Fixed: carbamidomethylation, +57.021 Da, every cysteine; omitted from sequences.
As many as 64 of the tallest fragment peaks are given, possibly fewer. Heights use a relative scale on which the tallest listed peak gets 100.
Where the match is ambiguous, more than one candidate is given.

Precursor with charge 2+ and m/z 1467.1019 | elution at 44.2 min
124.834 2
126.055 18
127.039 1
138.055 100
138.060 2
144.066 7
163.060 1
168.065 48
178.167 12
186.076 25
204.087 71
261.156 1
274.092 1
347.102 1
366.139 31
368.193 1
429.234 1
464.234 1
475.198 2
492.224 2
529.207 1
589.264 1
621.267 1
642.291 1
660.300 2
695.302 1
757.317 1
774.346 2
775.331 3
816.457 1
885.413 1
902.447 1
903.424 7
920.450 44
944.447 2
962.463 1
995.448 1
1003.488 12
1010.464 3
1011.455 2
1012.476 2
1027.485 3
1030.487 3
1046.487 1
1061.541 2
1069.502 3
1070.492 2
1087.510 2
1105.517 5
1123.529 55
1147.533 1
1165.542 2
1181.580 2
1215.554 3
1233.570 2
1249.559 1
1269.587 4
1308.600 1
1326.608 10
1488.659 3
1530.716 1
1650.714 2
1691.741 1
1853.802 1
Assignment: LSVECAN(+2012.75)K (0.90)
PTMs: an N-glycan of composition HexNAc6Hex4Fuc1 on N7 | Matched intensity: 78% | Organism: Mus musculus | Order taken from the database: L1-V3
Assignments:
138.06: ox HexNAc fragment
144.07: ox HexNAc fragment
168.07: ox HexNAc-2H2O
186.08: ox HexNAc-H2O
204.09: ox HexNAc
261.16: y2
366.14: ox HexHexNAc
429.23: b4
475.20: y4-NH3
492.22: y4
589.26: b5
621.27: y5
642.29: b6-H2O
660.30: b6
757.32: b7-NH3
774.35: b7
920.45: Y0
1123.53: Y1
1269.59: Y1+Fuc
1326.61: Y2
1488.66: Y3
1650.71: Y4

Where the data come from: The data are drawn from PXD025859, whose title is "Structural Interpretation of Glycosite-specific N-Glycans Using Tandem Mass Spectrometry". Sample details: organism: Mus musculus; material: brain; treatment: untreated; extract: C18 desalting, MAX then HILIC glycopeptide enrichment. For digestion, trypsin was used. Instrument used: Orbitrap Fusion Lumos. Fragmentation used: HCD.